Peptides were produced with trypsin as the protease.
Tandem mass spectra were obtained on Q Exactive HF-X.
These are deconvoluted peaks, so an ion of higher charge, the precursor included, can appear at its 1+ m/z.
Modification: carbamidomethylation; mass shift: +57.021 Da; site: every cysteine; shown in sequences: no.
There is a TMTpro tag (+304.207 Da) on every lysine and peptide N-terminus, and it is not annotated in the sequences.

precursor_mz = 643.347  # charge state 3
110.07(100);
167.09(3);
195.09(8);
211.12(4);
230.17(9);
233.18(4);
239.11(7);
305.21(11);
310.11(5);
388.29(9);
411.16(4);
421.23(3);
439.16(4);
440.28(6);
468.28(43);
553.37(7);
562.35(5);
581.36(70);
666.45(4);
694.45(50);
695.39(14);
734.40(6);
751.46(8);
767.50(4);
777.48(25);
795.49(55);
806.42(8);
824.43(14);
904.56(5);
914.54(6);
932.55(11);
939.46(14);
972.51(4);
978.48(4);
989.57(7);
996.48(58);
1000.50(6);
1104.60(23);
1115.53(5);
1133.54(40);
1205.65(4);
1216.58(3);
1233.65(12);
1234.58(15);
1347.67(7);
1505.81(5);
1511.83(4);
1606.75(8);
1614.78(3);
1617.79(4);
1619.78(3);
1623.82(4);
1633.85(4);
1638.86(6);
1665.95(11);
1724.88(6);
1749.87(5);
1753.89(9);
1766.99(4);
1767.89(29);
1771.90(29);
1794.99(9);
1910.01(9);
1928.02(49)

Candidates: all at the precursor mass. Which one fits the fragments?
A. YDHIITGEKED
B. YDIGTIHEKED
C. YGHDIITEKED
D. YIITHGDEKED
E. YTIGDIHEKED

Candidate D.

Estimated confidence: 0.99
Annotation: y3+ = 695.39, y4+ = 824.43, y5+ = 939.46, y6+ = 996.48, y7+ = 1133.54, y8+ = 1234.58, y9+ = 1347.67, b1+ = 468.28, b2+ = 581.36, b3+ = 694.45, b4+ = 795.49, b5+ = 932.55, b6+ = 989.57, b7+ = 1104.60, b8+ = 1233.65, b9+ = 1665.95, b10+ = 1794.99, y4-H2O+ = 806.42, y6-H2O+ = 978.48, y7-H2O+ = 1115.53, y8-H2O+ = 1216.58, b4-H2O+ = 777.48, b5-H2O+ = 914.54, a1+ = 440.28, a2+ = 553.37, a3+ = 666.45, a4+ = 767.50, a5+ = 904.56, a8+ = 1205.65, a10+ = 1766.99, parent+ = 1928.02, internal HG-CO = 167.09, internal HG = 195.09, internal TH-CO = 211.12, internal TH = 239.11, internal HGD = 310.11, internal THGD = 411.16, internal HGDE = 439.16, internal EK = 562.35, internal GDEK = 734.40, H immonium = 110.07, cleaved tag = 305.21